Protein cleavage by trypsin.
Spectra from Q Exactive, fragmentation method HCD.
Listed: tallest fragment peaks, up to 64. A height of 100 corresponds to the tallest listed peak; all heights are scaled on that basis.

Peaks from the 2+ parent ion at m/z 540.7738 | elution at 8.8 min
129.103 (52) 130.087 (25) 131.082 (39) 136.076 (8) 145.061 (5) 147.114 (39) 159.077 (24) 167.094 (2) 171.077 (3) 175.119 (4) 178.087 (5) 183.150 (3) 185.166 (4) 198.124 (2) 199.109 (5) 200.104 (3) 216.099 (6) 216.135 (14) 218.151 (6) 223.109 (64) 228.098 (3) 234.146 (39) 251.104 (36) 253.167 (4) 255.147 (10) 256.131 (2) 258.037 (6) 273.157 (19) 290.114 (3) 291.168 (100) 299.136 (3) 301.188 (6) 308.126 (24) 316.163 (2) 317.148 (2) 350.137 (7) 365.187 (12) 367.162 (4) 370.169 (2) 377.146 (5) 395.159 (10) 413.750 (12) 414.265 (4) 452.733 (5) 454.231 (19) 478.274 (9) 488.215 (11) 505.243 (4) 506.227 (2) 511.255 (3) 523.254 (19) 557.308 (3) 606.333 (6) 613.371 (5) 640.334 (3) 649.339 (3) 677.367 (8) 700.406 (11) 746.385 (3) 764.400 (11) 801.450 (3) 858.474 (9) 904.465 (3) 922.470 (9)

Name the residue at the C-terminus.
That is lysine (K).

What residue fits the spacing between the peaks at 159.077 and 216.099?
Delta = 57.022; match: glycine (G) (residue mass 57.021).

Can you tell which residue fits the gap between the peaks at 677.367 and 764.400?
Observed 87.033, residue mass 87.032, matched to serine (S).

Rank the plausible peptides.
1) SAGTSAQLM[Oxidation]AK (confidence 99%)

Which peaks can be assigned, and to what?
{"129.103": "y1-18", "130.087": "y1-17", "131.082": "a2", "147.114": "y1", "159.077": "b2", "216.099": "b3", "218.151": "y2", "299.136": "b4-18", "301.188": "y3-64", "317.148": "b4", "365.187": "y3", "452.733": "y9-18^2", "478.274": "y4", "606.333": "y5", "613.371": "y6-64", "677.367": "y6", "700.406": "y7-64", "746.385": "y7-18", "764.400": "y7", "801.450": "y8-64", "858.474": "y9-64", "904.465": "y9-18", "922.470": "y9"}

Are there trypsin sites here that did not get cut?
No.